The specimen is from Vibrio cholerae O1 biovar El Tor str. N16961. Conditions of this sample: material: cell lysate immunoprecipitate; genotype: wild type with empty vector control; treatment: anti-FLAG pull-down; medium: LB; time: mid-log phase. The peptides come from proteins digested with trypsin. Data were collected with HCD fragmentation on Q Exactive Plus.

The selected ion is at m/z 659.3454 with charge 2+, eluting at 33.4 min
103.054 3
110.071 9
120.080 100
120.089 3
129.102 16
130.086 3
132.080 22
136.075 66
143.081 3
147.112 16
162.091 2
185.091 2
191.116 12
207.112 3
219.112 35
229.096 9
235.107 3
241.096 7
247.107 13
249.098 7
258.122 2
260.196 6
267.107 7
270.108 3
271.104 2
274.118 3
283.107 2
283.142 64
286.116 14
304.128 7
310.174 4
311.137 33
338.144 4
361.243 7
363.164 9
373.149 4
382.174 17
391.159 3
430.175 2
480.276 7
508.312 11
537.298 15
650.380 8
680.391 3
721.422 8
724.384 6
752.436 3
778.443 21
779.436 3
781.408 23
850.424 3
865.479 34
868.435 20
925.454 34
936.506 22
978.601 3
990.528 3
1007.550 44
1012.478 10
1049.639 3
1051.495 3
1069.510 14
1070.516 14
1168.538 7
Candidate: YFAASGAIGGLYK
How sure: secure, 99%
Mods: none | Elemental formula: C63H92N14O17 | Monoisotopic mass: 1316.6765 Da | Bonds covered: 10 of 12 | Protein match: L-serine dehydratase (VC_1300, Q9KSF6) | Location: 315-327 | Observed mass: 1316.676 Da | Order not shown by the fragments: Y1-F2, G10-L11
Fragment ions: imm. F (120.08), y1-H2O (129.10), y1-NH3 (130.09), imm. Y (136.08), internal AA (143.08), y1 (147.11), internal FA-CO (191.12), internal FA (219.11), a2 (283.14), y2 (310.17), b2 (311.14), b3 (382.17), y4 (480.28), y5 (537.30), y6 (650.38), y7 (721.42), y8 (778.44), y9 (865.48), y10 (936.51), y11-NH3 (990.53), y11 (1007.55)